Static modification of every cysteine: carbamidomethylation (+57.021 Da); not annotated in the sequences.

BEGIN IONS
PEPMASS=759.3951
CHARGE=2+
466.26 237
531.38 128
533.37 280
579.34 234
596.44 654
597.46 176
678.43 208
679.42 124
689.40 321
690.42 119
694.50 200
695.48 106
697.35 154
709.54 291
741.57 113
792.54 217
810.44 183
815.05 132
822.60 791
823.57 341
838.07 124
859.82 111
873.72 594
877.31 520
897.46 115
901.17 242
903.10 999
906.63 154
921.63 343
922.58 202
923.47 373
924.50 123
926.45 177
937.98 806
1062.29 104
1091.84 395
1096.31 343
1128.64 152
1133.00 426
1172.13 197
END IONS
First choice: EPAADLVQYTAALR, 90%
Formula: C67H108N18O22; Theoretical neutral mass: 1516.7886 Da; Bond coverage: 4 of 13; From protein: DNA-(apurinic or apyrimidinic site) endonuclease (CHLRE_03g175850v5, A0A2K3DXE2); Observed mass: 1516.776 Da
Fragment matches: 466.26 [b5-H2O], 531.38 [y5], 579.34 [b6-H2O], 678.43 [b7-H2O], 694.50 [y6], 695.48 [y6 iso1], 822.60 [y7], 823.57 [y7 iso1], 921.63 [y8], 922.58 [y8 iso1]

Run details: The sample was sourced from Chlamydomonas reinhardtii. Conditions of this sample: run type: fraction series; strain: UTEX 2337 (cell wall-less); material: whole cells; extract: nuclear extract (CelLytic PN kit); method: size exclusion fractionation (BioSep-SEC-s4000), Orbitrap Fusion; fraction: 34. The digest was prepared with trypsin. MS2 resolution: low (0.5 m/z tolerance).